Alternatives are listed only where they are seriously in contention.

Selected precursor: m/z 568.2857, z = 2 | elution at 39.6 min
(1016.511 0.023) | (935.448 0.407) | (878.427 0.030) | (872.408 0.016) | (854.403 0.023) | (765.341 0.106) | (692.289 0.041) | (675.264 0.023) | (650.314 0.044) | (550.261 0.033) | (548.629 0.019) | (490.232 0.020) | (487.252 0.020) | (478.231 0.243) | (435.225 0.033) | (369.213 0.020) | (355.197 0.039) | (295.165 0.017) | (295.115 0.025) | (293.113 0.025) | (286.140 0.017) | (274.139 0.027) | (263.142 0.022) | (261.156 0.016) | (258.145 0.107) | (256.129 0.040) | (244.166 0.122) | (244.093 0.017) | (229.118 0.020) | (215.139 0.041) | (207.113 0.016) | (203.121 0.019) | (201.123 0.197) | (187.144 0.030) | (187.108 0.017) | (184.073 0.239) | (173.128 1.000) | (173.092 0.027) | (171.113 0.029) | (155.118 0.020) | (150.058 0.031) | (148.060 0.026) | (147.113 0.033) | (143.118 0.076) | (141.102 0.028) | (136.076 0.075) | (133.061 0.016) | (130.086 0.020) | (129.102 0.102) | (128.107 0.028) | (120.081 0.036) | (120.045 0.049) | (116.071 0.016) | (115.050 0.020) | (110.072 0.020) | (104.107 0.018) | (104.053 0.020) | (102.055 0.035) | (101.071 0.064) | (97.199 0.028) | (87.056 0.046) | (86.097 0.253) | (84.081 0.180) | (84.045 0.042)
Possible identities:
- TVGIDYNEPK (prob. 0.99)
PTMs: none; Chemical formula: C50H78N12O18; Cleavages seen: 7 of 9; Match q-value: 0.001; Source protein: Propionyl-CoA carboxylase alpha chain, mitochondrial (pcca-1, Q19842); Residues: 39-48; Protein's organism: Caenorhabditis elegans
Interpreted peaks: 84.045 imm. E-H2O | 84.081 imm. K-NH3 | 86.097 imm. L/I | 87.056 imm. N | 102.055 imm. E | 129.102 y1-H2O | 130.086 y1-NH3 | 136.076 imm. Y | 143.118 internal GI-CO | 147.113 y1 | 171.113 internal GI | 173.128 a2 | 201.123 b2 | 229.118 internal ID | 244.093 internal NE | 244.166 y2 | 258.145 b3 | 286.140 internal GID | 355.197 y3-H2O | 487.252 y4 | 650.314 y5 | 765.341 y6 | 878.427 y7 | 935.448 y8 | 1016.511 y9-H2O

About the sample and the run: Sample origin: Caenorhabditis elegans. Worms lysed in urea, trypsin digested, diGly (K-ε-GG) antibody enrichment of Ub-peptides, C18 StageTip cleanup, label-free LC-MS/MS on Q Exactive Plus. Proteins were cut into peptides with trypsin. Precursor fragmentation: HCD.